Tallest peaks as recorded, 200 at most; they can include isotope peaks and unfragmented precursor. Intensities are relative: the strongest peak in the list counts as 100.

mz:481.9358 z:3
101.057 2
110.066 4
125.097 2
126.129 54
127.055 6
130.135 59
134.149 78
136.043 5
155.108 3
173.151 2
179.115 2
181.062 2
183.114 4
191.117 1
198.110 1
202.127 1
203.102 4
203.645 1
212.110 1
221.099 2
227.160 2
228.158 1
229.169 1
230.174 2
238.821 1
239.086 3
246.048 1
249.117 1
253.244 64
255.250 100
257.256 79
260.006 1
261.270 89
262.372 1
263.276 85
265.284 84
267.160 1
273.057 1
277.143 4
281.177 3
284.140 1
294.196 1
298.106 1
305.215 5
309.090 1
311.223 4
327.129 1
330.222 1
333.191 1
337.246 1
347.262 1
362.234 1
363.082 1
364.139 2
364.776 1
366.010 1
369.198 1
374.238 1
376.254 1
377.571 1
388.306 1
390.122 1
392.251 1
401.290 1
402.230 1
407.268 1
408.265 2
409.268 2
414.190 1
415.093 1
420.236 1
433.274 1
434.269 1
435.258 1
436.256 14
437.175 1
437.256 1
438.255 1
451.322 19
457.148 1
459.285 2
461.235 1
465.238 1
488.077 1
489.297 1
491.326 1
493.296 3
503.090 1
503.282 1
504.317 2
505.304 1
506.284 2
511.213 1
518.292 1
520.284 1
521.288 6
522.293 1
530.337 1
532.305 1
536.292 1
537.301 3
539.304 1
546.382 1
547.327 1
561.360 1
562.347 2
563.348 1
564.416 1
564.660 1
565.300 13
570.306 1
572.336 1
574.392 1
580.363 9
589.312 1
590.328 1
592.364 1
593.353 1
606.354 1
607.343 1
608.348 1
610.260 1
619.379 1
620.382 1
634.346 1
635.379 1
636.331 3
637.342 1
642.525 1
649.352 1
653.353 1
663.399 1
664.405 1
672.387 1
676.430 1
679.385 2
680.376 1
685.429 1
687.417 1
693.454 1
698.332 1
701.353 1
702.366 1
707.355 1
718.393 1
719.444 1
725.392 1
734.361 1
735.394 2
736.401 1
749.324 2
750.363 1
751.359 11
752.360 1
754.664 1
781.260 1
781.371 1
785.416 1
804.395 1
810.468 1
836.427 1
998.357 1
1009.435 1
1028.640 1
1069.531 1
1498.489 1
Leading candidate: [TMTpro]-MEADLEK[TMTpro]
Reliability: fairly confident, 90%
Close rivals: none close
Chemical formula: C50[13C]14H108N10[15N]4O20S
Theoretical neutral mass: 1442.7936 Da
Precursor error: -5.6 ppm
Matched intensity: 30%
Cleavages seen: 6 of 6
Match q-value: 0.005
Measured neutral mass: 1442.786 Da
Annotated peaks: 126.129 -> tag reporter | 130.135 -> tag reporter | 134.149 -> tag reporter | 305.215 -> whole tag | 408.265 -> a1 | 436.256 -> b1 | 437.256 -> b1+i | 451.322 -> y1 | 537.301 -> a2 | 562.347 -> y2-H2O | 563.348 -> y2-H2O+i | 565.300 -> b2 | 580.363 -> y2 | 608.348 -> a3 | 636.331 -> b3 | 676.430 -> y3-NH3 | 693.454 -> y3 | 751.359 -> b4 | 752.360 -> b4+i

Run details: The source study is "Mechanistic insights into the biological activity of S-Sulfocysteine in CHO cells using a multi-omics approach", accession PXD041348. Biological source: Cricetulus griseus. Conditions of this sample: run type: fraction series; strain: CHO-K1 GS; material: cells; extract: tryptic peptides, high pH reversed-phase fraction; fraction: fraction 2. The digesting enzyme was trypsin. The instrument was timsTOF Pro.